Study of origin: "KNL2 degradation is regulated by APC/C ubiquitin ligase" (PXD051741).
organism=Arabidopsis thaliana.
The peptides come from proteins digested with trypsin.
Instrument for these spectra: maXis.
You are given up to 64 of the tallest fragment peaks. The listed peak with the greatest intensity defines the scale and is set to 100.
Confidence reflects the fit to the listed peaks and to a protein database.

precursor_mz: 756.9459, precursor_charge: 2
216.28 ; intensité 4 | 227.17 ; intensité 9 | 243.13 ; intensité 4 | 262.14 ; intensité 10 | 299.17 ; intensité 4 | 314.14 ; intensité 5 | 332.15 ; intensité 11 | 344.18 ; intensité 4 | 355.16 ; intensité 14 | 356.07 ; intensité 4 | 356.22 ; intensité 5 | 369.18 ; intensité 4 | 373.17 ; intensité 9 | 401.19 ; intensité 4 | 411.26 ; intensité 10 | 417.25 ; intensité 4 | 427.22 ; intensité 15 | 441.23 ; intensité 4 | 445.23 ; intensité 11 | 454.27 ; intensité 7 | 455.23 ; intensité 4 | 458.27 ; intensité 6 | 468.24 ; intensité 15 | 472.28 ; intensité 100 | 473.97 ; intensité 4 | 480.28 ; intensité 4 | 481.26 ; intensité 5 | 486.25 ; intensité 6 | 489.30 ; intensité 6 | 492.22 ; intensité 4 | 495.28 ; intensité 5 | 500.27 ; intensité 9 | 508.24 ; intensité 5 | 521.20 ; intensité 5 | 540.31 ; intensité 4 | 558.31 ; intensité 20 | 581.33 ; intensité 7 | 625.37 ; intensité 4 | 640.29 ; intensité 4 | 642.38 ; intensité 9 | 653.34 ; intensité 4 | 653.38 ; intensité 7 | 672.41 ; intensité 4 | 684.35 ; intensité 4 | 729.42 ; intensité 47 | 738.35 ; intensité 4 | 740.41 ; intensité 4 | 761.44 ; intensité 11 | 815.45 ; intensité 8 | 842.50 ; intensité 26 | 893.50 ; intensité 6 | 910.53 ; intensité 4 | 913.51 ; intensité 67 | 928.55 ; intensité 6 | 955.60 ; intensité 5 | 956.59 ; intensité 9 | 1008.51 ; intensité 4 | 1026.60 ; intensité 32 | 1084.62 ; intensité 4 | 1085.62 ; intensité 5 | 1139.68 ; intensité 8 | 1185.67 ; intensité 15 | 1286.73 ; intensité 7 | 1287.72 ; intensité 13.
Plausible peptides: {"ILTTELISGIPIDK": "99%"}
Modifications: none
Precursor mass error: -2.5 ppm
Bonds covered: 10 of 13
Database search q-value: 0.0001
Neutral mass: 1511.877 Da
Stretches of unproven order: P11-I12, D13-K14
Matched peaks:
  227.17 b2
  243.13 internal EL
  262.14 y2
  314.14 internal TTE-H2O
  332.15 internal TTE
  344.18 internal TEL
  356.22 internal ELI
  411.26 b4-H2O
  445.23 internal LTTE
  454.27 y4-H2O
  472.28 y4
  540.31 b5-H2O
  558.31 b5
  642.38 y6
  653.38 b6-H2O
  729.42 y7
  842.50 y8
  910.53 b9-H2O
  928.55 b9
  955.60 y9
  1084.62 y10
  1185.67 y11
  1286.73 y12